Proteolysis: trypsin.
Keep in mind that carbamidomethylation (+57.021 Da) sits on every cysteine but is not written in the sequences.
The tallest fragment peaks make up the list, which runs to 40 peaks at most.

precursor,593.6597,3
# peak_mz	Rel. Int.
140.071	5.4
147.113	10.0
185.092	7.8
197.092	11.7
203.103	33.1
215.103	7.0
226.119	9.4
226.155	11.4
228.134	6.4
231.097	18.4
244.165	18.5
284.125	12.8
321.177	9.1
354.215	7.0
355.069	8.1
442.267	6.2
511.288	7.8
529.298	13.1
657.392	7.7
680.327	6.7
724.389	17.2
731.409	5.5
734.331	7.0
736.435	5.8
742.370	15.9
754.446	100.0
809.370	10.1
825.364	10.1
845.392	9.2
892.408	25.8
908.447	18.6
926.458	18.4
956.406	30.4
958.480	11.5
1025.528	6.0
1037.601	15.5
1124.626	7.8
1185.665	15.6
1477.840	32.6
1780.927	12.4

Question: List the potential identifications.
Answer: (ac)-ATSPQKSPSVPKSPTPK
Certainty: almost certain

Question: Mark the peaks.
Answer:
y1	147.11
y2	244.17
y4	442.27
y5	529.30
y6	657.39
y7	754.45
y10	1037.60
y11	1124.63
y14	1477.84
b2	215.10
b7	742.37
b9	926.46
b10	1025.53
y2-18	226.16
y5-18	511.29
y7-18	736.44
b2-18	197.09
b3-18	284.13
b9-18	908.45
internal-SP	185.09
internal-PQ	226.12
internal-PQK	354.22

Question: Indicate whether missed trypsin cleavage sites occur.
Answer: The sequence shows 2: after K6 and K12.